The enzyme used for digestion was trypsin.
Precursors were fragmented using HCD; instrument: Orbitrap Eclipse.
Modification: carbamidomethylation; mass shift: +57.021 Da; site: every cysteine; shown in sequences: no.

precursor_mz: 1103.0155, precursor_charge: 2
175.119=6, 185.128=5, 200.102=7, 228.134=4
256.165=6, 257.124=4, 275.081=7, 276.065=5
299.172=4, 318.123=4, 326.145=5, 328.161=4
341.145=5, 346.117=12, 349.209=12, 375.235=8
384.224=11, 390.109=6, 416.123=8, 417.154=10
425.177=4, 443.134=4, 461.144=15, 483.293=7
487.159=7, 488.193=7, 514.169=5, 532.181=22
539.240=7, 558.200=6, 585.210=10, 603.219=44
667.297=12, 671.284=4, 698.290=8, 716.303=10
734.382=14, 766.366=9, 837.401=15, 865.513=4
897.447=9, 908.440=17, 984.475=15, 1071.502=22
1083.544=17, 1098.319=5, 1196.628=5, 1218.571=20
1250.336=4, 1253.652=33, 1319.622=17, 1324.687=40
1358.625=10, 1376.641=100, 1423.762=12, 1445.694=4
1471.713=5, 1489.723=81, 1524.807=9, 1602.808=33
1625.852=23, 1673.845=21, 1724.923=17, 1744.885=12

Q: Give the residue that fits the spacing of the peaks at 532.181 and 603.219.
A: The peaks are 71.038 apart, matching alanine (A) with residue mass 71.037.

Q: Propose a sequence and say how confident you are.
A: DCGGAAAILGTFYAAVQCGFR
Chance of being right: 0.99
Next best: -

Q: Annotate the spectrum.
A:
m/z 175.119: y1
m/z 539.240: y4
m/z 667.297: y5
m/z 766.366: y6
m/z 837.401: y7
m/z 908.440: y8
m/z 1071.502: y9
m/z 1218.571: y10
m/z 1319.622: y11
m/z 1376.641: y12
m/z 1489.723: y13
m/z 1602.808: y14
m/z 1673.845: y15
m/z 1744.885: y16
m/z 276.065: b2
m/z 390.109: b4
m/z 461.144: b5
m/z 532.181: b6
m/z 603.219: b7
m/z 716.303: b8
m/z 1358.625: y12-H2O
m/z 1471.713: y13-H2O
m/z 443.134: b5-H2O
m/z 514.169: b6-H2O
m/z 585.210: b7-H2O
m/z 698.290: b8-H2O
m/z 185.128: int(AI)
m/z 200.102: int(GAA)
m/z 228.134: int(VQ)
m/z 256.165: int(AAI)
m/z 257.124: int(GGAA)
m/z 275.081: int(CGG)
m/z 299.172: int(AVQ)
m/z 346.117: int(QCG)

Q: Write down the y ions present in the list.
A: y1, y4, y5, y6, y7, y8, y9, y10, y11, y12, y13, y14, y15 and y16.